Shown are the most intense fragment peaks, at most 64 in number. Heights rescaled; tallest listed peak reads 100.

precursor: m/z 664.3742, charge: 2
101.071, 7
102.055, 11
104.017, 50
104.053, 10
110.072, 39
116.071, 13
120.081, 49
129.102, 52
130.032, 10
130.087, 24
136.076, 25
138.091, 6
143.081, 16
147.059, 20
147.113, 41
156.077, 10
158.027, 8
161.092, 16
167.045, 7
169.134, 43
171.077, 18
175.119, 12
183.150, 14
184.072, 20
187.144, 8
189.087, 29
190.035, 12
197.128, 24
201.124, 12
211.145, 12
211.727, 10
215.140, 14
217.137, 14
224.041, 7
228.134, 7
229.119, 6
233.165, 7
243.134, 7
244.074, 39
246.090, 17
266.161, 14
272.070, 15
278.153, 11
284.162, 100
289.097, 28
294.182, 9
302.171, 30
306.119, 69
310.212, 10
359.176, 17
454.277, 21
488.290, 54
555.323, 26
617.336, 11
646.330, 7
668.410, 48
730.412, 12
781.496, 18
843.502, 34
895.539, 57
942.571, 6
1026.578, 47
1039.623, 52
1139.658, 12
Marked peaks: 284.16 b3-H2O; 895.54 y8; 129.10 y1-H2O; 668.41 y6; 1026.58 y9; 147.11 y1; 110.07 imm(H); 302.17 b3; 189.09 b2; 555.32 y5; 130.09 y1-NH3; 454.28 y4; 781.50 y7; 171.08 b2-H2O; 359.18 internal LMN; 161.09 a2; 266.16 y2-H2O; 1139.66 y10; 104.05 imm(M)
Suggested sequence: STLMNILTGLHK
Probability correct: 0.99
Modifications: none
Calculated monoisotopic mass: 1326.7330 Da
Mass error: +0.7 ppm
Backbone bonds with an ion: 8 of 11
From protein: Ribose import ATP-binding protein RbsA (rbsA, P36947)
Neutral mass: 1326.734 Da
Residues the ladder does not order: S1-T2, G9-H11

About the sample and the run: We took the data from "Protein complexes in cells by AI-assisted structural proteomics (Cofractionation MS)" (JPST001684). Sample origin: Bacillus subtilis subsp. subtilis str. 168. Sample details: strain: 168. Protein cleavage by trypsin. Instrument used: Q Exactive.